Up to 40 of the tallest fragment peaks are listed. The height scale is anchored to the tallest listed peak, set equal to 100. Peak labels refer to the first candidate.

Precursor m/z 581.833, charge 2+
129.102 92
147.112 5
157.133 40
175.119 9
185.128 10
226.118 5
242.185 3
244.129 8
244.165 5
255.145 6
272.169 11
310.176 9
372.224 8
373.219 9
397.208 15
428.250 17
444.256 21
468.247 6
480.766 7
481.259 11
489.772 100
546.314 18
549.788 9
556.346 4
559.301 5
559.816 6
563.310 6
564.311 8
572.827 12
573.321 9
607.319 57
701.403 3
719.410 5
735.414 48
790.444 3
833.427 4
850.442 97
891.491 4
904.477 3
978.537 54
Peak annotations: 157.133 [a2], 175.119 [y1], 185.128 [b2], 242.185 [int. IK], 244.129 [int. KD], 255.145 [y2-NH3], 272.169 [y2], 372.224 [int. KDK], 373.219 [y3], 428.250 [b4], 444.256 [y4], 480.766 [y8-H2O++], 481.259 [y8-NH3++], 489.772 [y8++], 546.314 [y9++], 556.346 [b5], 572.827 [parent-H2O++], 573.321 [parent-NH3++], 607.319 [y5], 701.403 [b6-H2O], 719.410 [b6], 735.414 [y6], 790.444 [b7], 850.442 [y7], 891.491 [b8], 978.537 [y8]
Best hit: AIKDKYATPR (very strong, 99%)
Mods: none; Molecular formula: C52H87N15O15; Calculated monoisotopic mass: 1161.6506 Da; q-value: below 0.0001; From protein: DNA topoisomerase (ATP-hydrolyzing) (Amuc_1286, B2URM6); Residues: 494-503; Taxon: Akkermansia muciniphila; Measured neutral mass: 1161.651 Da; Order not fixed by the main ion series: none

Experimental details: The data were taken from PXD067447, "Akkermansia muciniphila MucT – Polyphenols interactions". The sample material stems from Akkermansia muciniphila ATCC BAA-835. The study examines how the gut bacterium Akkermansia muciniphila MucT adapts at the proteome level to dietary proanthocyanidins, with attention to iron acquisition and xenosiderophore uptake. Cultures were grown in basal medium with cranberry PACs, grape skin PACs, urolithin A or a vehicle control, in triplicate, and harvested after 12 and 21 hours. Sample details: strain: MucT (ATCC BAA-835); material: cells; medium: basal medium; treatment: vehicle control; time: 12 h. Digestion protease: trypsin. Measured on Orbitrap Exploris 480 (HCD).